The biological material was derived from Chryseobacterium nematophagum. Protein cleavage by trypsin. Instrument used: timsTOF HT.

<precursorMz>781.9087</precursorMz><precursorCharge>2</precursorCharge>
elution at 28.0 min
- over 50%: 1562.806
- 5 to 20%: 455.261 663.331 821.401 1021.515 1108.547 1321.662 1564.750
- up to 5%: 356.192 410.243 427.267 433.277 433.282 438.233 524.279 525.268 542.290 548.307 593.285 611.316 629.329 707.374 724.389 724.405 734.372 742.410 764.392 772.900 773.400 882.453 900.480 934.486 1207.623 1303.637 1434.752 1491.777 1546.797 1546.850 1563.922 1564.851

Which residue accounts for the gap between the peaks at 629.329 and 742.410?
That is a gap of 113.081, so it matches leucine or isoleucine (L/I) (residue mass 113.084).

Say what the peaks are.
y4 = 433.277; y5 = 548.307; y6 = 663.331; y7 = 734.372; y8 = 821.401; y9 = 934.486; y10 = 1021.515; y11 = 1108.547; y12 = 1207.623; y13 = 1321.662; y14 = 1434.752; y15 = 1491.777; b4 = 356.192; b5 = 455.261; b6 = 542.290; b7 = 629.329; b8 = 742.410; b10 = 900.480; y13-H2O = 1303.637; b5-NH3 = 438.233; b6-H2O = 524.279; b6-NH3 = 525.268; b7-H2O = 611.316; b8-H2O = 724.405; a5 = 427.267; parent-H2O 2+ = 772.900; parent-NH3 2+ = 773.400; parent = 1562.806

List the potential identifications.
AGLNVSSISADDTKGK 99%

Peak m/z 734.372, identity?
The peak at m/z 734.372 is the ion y7, which here means the last 7 residues (ADDTKGK), charge 1+.

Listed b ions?
b4, b5, b6, b7, b8 and b10.

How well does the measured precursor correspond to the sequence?
The deviation from the calculated m/z of 781.9047 is +5.2 ppm.